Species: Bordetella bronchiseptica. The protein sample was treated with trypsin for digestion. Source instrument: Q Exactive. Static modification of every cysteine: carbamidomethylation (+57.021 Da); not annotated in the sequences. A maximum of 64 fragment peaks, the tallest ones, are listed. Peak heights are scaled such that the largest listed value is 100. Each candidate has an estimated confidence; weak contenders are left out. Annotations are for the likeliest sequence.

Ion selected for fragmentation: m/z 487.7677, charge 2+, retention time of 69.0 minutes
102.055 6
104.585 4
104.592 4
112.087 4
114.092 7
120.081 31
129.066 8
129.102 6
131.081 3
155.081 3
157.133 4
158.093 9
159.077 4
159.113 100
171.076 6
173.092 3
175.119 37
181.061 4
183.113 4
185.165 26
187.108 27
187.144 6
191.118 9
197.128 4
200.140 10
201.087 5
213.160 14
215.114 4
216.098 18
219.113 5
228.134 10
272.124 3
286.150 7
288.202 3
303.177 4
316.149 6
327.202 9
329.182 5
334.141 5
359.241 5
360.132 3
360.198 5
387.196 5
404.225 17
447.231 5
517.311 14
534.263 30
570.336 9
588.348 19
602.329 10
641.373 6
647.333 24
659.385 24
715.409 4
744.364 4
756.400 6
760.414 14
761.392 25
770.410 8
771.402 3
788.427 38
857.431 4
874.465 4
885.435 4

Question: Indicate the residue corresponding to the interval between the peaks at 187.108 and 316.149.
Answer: They sit 129.041 apart, and that matches glutamate (E) (residue mass 129.043).

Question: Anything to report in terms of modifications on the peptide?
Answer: No, there is none to report.

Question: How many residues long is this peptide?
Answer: A total of 9 residues.

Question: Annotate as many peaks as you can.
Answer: 175.119: y1+ +R; 303.177: y2+ +Q; 404.225: y3+ +T; 517.311: y4+ +L; 588.348: y5+ +A; 659.385: y6+ +A; 788.427: y7+ +E; 187.108: b2+ +SV; 316.149: b3+ +E; 158.093: y1-NH3+; 286.150: y2-NH3+; 387.196: y3-NH3+; 570.336: y5-H2O+; 641.373: y6-H2O+; 770.410: y7-H2O+; 771.402: y7-NH3+; 159.113: a2+; 173.092: internal-EA-CO; 201.087: internal-EA; 272.124: internal-EAA; 102.055: E immonium; 112.087: R-NH3 immonium

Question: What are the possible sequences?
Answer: SVEAALTQR
Match confidence: 99%
Looks chimeric with: TNLCQAIR, 2+, precursor 488.26. Ions: 216.098: b2+; 288.202: y2+; 329.182: b3+; 359.241: y3+; 647.333: y5+; 760.414: y6+